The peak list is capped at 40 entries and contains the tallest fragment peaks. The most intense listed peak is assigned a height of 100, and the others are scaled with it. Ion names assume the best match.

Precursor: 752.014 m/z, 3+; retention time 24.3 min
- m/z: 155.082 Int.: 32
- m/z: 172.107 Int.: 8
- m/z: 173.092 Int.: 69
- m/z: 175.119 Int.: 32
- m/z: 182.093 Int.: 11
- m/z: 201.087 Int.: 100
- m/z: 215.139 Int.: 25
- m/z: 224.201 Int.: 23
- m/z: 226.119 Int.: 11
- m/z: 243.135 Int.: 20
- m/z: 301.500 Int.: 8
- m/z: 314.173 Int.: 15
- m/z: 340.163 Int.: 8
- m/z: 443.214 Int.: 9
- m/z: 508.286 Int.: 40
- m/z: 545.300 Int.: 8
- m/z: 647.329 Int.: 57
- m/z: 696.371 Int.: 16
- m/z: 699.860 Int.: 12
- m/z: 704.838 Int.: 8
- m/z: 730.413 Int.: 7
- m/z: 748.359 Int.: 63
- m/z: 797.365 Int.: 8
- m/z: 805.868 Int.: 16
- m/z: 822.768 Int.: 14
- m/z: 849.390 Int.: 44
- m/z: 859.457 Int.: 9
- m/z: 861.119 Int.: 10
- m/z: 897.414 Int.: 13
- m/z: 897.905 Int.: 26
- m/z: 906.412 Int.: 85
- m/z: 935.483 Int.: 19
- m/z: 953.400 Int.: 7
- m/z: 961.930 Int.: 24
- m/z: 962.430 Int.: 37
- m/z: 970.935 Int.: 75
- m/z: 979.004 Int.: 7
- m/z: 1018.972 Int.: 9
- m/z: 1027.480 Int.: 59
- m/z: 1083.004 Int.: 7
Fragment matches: 175.119 [y_1 +R]; 545.300 [y_4 +LQE]; 730.413 [y_5 +K[Carbamidomethyl]]; 859.457 [y_6 +E]; 508.286 [y_7++ +R]; 647.329 [y_9++ +YD]; 704.838 [y_10++ +D]; 748.359 [y_11++ +S]; 805.868 [y_12++ +D]; 849.390 [y_13++ +S]; 906.412 [y_14++ +N]; 970.935 [y_15++ +E]; 1027.480 [y_16++ +I]; 201.087 [b_2 +AE]; 314.173 [b_3 +I]; 443.214 [b_4 +E]; 797.365 [y_12-NH3++]; 897.414 [y_14-H2O++]; 897.905 [y_14-NH3++]; 961.930 [y_15-H2O++]; 962.430 [y_15-NH3++]; 1018.972 [y_16-NH3++]; 1083.004 [y_17-H2O++]; 173.092 [a_2]; 215.139 [internal-EI-CO]; 243.135 [internal-EI]
Peptide: AEIENSDSDYDREK[Carbamidomethyl]LQER [0.80] / AEIENSDSDYDRE[Carbamidomethyl]KLQER [0.05]
The peaks do not settle the modification site.

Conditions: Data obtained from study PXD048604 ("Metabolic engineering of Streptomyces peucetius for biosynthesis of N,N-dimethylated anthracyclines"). The sample was prepared from Streptomyces peucetius subsp. caesius. The proteins had been digested by trypsin. MS instrument: Q Exactive HF | fragmentation: HCD.